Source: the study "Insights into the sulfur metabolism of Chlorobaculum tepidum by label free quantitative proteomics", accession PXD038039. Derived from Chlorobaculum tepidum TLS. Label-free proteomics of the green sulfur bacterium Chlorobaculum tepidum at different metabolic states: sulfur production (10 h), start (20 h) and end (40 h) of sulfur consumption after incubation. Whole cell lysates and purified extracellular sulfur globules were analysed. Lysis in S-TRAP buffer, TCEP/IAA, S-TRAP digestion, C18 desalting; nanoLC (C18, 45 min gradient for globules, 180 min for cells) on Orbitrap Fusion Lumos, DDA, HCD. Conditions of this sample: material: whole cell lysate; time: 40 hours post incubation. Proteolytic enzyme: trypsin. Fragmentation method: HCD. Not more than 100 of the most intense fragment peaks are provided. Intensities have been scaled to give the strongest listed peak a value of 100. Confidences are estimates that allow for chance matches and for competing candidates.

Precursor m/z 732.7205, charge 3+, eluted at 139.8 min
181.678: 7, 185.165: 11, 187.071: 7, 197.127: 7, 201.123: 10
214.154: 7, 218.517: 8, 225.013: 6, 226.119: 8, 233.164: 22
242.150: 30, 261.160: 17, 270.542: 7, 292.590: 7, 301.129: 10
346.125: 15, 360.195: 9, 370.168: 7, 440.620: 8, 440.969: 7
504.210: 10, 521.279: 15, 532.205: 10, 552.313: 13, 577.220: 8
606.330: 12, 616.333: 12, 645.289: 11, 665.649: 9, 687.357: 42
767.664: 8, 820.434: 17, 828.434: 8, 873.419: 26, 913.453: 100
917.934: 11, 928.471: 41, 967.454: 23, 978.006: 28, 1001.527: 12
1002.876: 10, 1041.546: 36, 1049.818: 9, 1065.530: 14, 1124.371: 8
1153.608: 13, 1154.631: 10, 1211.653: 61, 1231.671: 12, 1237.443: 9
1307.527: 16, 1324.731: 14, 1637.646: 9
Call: GAIVSEEWIGIKPEPGNFPR
Match confidence: probable
Modifications: none; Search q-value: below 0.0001; Protein match: DprA/SMF protein, putative DNA processing factor (dprA, Q8KFR7); Measured neutral mass: 2195.140 Da; Residues the ladder does not order: G1-I3, S5-E6, E7-W8, P13-E14, P15-R20
Explained peaks: 687.357 -> y6, 913.453 -> y8, 1041.546 -> y9, 521.279 -> y9^2+, 1154.631 -> y10, 1211.653 -> y11, 606.330 -> y11^2+, 1324.731 -> y12, 820.434 -> y14^2+, 928.471 -> y16^2+, 978.006 -> y17^2+, 242.150 -> b3, 214.154 -> a3, 346.125 -> SEE internal, 532.205 -> SEEW internal